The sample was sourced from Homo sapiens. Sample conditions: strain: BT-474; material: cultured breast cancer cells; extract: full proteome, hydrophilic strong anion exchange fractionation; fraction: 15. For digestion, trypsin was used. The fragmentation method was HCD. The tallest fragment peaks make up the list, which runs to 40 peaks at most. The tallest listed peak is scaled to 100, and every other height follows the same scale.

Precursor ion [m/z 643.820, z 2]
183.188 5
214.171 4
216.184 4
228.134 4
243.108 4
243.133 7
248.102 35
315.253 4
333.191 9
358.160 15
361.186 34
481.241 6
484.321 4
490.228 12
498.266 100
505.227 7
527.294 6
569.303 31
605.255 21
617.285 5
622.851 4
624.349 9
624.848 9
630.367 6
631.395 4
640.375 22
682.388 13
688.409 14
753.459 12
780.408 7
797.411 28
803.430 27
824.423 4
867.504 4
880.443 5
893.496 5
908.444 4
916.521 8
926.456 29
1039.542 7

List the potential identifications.
* [Carbamyl]-GFLEDLAPPER: 0.99

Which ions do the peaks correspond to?
* 498.266 = y4+
* 248.102 = b2+
* 361.186 = b3+
* 569.303 = y5+
* 926.456 = y8+
* 797.411 = y7+
* 605.255 = b5+
* 358.160 = int(LED)
* 682.388 = y6+
* 490.228 = b4+
* 333.191 = a3+
* 243.133 = int(LE)
* 1039.542 = y9+
* 505.227 = int(FLED)
* 481.241 = y4-NH3+
* 908.444 = y8-H2O+

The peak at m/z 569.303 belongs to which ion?
It is y5+ at m/z 569.303: the last 5 residues (APPER), charge 1+.